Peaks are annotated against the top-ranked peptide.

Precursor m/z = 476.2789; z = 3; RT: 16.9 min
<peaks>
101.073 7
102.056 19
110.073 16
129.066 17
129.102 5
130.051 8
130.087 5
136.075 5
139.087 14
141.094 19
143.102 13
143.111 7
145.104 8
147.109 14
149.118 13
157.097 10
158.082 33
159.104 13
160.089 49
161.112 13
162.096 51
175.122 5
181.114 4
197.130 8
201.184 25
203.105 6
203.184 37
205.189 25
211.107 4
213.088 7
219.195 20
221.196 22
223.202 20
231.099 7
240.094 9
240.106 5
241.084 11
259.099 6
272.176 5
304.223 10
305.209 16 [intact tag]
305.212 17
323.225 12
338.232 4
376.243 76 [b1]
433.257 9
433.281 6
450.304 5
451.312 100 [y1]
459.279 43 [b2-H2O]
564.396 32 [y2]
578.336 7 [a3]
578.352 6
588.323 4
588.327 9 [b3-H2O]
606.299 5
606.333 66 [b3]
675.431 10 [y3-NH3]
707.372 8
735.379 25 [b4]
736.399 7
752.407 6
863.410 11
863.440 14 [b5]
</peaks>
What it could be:
1) (+304.21)-ATEEQLK(+304.21): 99%
Modifications: an iTRAQ 8-plex tag on the N-terminus and an iTRAQ 8-plex tag on K7
Formula: C48[13C]14H107N15[15N]2O20
Calculated mass: 1425.8289 Da
Bond coverage: 5 of 6
Observed mass: 1425.815 Da
Order taken from the database: T2-E3

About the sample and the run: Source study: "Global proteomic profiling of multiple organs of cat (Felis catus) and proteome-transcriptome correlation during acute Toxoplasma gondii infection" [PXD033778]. Taxonomy: Felis catus. Recorded for this sample: time: 7 days post-infection. Protease used: trypsin. Instrument used: TripleTOF 5600.